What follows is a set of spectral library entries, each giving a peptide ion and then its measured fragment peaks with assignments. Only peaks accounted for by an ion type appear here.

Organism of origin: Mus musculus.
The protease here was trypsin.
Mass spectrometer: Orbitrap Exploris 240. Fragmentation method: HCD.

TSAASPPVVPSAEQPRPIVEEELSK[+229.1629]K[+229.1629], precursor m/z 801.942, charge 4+
143.079(0.050) int. AA;157.095(0.134) int. SP-28;159.074(0.092) int. SA;161.090(0.069) a2;167.079(0.032) int. SP-18
167.115(0.038) int. PP-28;169.131(0.327) int. PV-28;171.074(0.226) b2-18;185.089(0.104) int. SP;189.084(0.096) b2
195.110(0.076) int. PP;197.125(0.534) int. PV;212.100(0.037) int. SAA-18;230.110(0.079) int. SAA;230.167(0.128) cleaved tag
242.110(0.308) b3-18;258.105(0.037) int. EQ;260.120(0.139) b3;282.140(0.048) int. SPP;294.177(0.257) int. PPV
296.192(0.116) int. PVV;311.130(0.035) int. AEQ-18;313.146(0.033) b4-18;329.140(0.056) int. AEQ;331.156(0.054) b4
376.270(0.055) y1;381.207(0.043) int. SPPV;393.244(0.248) int. PPVV;400.177(0.049) b5-18;467.321(0.044) y4^2
531.842(0.033) y5^2;596.362(0.035) y6^2;671.059(0.045) y13^3;766.760(0.054) y16^3;799.111(0.884) y17^3
815.482(0.072) y10^2;820.551(0.055) y3;832.133(0.259) y18^3;865.156(0.070) y19^3;897.506(0.210) y20^3
929.857(0.125) y21^3;933.543(0.052) y12-17^2;933.634(0.039) y4;942.055(0.057) y12^2;1006.086(0.052) y13^2
1149.637(0.078) y16^2;1189.157(0.051) y17-18^2;1189.655(0.093) y17-17^2;1198.163(1.000) y17^2;1247.697(0.171) y18^2
1297.230(0.087) y19^2;1345.756(0.165) y20^2;1629.957(0.032) y10
Confidence: 99%

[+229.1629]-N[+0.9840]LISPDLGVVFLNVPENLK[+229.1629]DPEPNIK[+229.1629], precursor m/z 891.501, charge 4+
120.079(0.200) F immonium;212.099(0.041) int. PN;213.083(0.093) int. PD;219.146(0.044) int. VF-28;228.131(0.049) int. LN
230.166(0.257) cleaved tag;233.161(0.064) int. FL-28;247.140(0.070) int. VF;261.155(0.061) int. FL;300.114(0.035) int. SPD
341.140(0.053) int. PEN;345.192(0.187) b1;375.197(0.094) int. FLN;376.270(0.210) y1;383.187(0.052) int. PDLG
458.274(0.082) b2;473.285(0.046) int. K[+229.1629]D;474.263(0.053) int. VFLN;489.352(0.123) y2;543.361(0.038) a3
571.356(0.240) b3;586.366(0.040) y3-17;603.392(0.059) y3;640.377(0.205) b4-18;658.387(0.364) b4
700.446(0.504) y4;811.473(0.111) y5-18;813.470(0.068) y10^2;870.462(0.592) b6;909.507(0.042) y6-17
918.011(0.056) y12-17^2;926.520(1.000) y12^2;983.544(0.146) b7;1033.070(0.080) y14^2;1033.572(0.167) y14^2+i
1040.565(0.851) b8;1089.615(0.047) y15^2;1111.638(0.064) a9;1139.630(0.338) b9;1238.695(0.107) b10
1239.701(0.111) b10+i
Confidence: 99%

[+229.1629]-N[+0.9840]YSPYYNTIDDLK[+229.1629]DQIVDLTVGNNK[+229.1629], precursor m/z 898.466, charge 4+
136.074(0.453) Y immonium;215.136(0.110) int. TI;230.167(0.432) cleaved tag;345.192(0.363) b1;376.270(0.335) y1
490.312(0.253) y2;508.252(0.142) b2;595.284(0.428) b3;604.352(0.235) y3;644.347(0.132) y4-17
661.373(1.000) y4;743.413(0.101) y5-17;760.439(0.318) y5;827.400(0.111) a5;855.395(0.738) b5
861.488(0.181) y6;1018.456(0.312) b6;1024.013(0.125) b13^2;1081.519(0.163) b14^2;1089.591(0.134) y8
1132.495(0.146) b7;1145.548(0.188) b15^2;1215.529(0.107) b8-18
Confidence: 99%

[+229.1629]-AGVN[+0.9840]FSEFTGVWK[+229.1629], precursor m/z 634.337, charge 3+
120.079(0.674) F immonium;159.074(0.064) int. TG;159.089(0.410) W immonium;199.068(0.071) int. SE-18;217.079(0.064) int. SE
230.166(0.217) cleaved tag;273.164(0.113) y2-17^2;301.202(0.064) b1;358.223(0.139) b2;376.270(0.526) y1
429.296(0.120) a3;457.290(0.253) b3;562.347(1.000) y2;572.315(0.905) b4;661.412(0.093) y3
718.433(0.326) y4;719.380(0.310) b5;788.404(0.202) b6-18;806.412(0.166) b6;819.479(0.165) y5
907.461(0.109) a7;917.446(0.089) b7-18;935.452(0.437) b7;1240.576(0.081) b10
Confidence: 99%

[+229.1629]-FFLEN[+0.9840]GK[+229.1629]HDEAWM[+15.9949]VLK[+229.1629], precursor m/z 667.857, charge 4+
110.070(0.237) H immonium;120.079(0.081) F immonium;159.089(0.461) W immonium;230.166(0.436) cleaved tag;349.239(0.075) a1
376.270(0.753) y1;377.233(0.170) b1;415.279(0.068) int. GK[+229.1629];478.264(0.101) b8^3;489.352(1.000) y2
516.606(0.448) b9^3;524.299(0.287) b2;559.619(0.547) b10^3;583.298(0.226) b11^3;583.632(0.331) b11^3+i
588.419(0.644) y3;637.381(0.248) b3;648.363(0.250) b7^2;671.455(0.455) y4-64;716.887(0.073) b8^2
735.451(0.135) y4;738.425(0.048) a4;766.421(0.271) b4;774.403(0.237) b9^2;838.924(0.244) b10^2
857.529(0.100) y5-64;874.442(0.160) b11^2;881.446(0.422) b5
Confidence: 99%